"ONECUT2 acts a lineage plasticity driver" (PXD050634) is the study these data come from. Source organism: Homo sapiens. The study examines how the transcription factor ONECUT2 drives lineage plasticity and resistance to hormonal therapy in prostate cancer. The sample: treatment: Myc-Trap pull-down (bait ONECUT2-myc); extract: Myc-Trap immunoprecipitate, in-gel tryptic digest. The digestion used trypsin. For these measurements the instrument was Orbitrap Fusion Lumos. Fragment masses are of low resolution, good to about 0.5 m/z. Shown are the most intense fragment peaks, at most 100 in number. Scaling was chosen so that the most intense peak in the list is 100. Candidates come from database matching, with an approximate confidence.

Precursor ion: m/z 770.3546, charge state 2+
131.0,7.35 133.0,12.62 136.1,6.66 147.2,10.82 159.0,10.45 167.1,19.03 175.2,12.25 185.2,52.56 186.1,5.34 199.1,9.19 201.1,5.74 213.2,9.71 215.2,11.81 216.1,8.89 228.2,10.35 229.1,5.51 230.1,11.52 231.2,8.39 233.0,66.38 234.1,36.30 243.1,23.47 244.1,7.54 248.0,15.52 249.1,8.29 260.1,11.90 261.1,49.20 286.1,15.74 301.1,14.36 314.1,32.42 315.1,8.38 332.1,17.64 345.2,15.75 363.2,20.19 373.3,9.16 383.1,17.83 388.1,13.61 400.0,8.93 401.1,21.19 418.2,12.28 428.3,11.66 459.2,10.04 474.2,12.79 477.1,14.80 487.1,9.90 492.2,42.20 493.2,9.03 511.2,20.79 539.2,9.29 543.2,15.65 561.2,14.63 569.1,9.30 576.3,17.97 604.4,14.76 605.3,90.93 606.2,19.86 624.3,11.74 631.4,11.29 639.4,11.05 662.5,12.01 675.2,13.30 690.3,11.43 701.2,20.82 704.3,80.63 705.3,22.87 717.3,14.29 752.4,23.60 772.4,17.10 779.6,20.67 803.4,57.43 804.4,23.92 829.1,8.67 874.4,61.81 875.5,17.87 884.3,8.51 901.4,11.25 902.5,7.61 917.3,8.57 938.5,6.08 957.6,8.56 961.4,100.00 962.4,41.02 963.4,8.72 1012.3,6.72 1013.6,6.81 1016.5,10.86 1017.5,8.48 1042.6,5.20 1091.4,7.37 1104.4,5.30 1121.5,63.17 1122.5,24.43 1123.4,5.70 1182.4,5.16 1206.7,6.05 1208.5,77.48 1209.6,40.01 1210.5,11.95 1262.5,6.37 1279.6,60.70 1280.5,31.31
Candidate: EMASC[Carbamidomethyl]SAVVLEESK
Estimated confidence: 99%
PTMs: carbamidomethylation on C5 | Chemical formula: C62H106N16O25S2 | Calculated mass: 1538.6956 Da | Explained intensity: 60% | Cleavages seen: 12 of 13 | Species: Homo sapiens | Measured neutral mass: 1538.695 Da | Order not shown by the fragments: E1-M2
Peak identities: 147.2 (y1 +K), 234.1 (y2 +S), 363.2 (y3 +E), 492.2 (y4 +E), 605.3 (y5 +L), 704.3 (y6 +V), 803.4 (y7 +V), 874.4 (y8 +A), 961.4 (y9 +S), 1121.5 (y10 +C[Carbamidomethyl]), 1208.5 (y11 +S), 1279.6 (y12 +A), 261.1 (b2 +EM), 332.1 (b3 +A), 474.2 (y4-H2O), 1104.4 (y10-NH3), 1262.5 (y12-NH3), 243.1 (b2-H2O), 314.1 (b3-H2O), 401.1 (b4-H2O), 917.3 (b9-H2O), 233.0 (a2), 561.2 (b5-H2O or y10^2), 493.2 (y4 iso1), 606.2 (y5 iso1), 705.3 (y6 iso1), 804.4 (y7 iso1), 875.5 (y8 iso1), 962.4 (y9 iso1), 1122.5 (y10 iso1), 1209.6 (y11 iso1), 1280.5 (y12 iso1)